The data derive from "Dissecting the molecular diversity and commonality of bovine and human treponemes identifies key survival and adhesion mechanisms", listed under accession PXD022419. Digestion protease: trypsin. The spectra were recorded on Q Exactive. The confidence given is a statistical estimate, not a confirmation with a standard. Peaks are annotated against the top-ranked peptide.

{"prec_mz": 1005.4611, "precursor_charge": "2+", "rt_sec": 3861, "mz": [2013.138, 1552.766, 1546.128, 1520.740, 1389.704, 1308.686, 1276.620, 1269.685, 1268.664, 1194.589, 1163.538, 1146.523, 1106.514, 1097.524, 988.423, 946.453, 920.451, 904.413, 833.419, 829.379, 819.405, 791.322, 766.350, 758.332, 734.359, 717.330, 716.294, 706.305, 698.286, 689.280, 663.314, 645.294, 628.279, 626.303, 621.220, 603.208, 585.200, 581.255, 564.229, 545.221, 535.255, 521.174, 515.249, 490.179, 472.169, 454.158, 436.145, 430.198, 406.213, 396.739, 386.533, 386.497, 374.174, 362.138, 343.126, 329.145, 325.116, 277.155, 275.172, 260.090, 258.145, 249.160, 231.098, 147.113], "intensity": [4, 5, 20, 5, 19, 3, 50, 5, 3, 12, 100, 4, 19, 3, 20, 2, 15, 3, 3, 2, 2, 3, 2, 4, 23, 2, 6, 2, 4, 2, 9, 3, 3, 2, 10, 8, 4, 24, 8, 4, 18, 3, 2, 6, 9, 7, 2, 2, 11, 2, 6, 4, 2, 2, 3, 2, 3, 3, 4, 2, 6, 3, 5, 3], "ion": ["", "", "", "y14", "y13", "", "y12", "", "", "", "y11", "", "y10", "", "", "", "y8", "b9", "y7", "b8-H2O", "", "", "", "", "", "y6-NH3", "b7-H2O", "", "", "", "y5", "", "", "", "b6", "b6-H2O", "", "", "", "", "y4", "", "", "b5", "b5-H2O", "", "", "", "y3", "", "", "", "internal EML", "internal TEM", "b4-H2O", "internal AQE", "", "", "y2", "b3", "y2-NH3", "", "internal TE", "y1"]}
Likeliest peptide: N[+0.9840]GSTEMLLGGESVAQEMQK (very strong)
Calculated mass: 2008.9082 Da
Error: -0.3 ppm
Share of listed intensity explained: 61%
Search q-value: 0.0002
Source protein: HAMP domain protein (FUT82_15915, A0A0B7H273)
Residues: 325-343
Observed mass: 2008.908 Da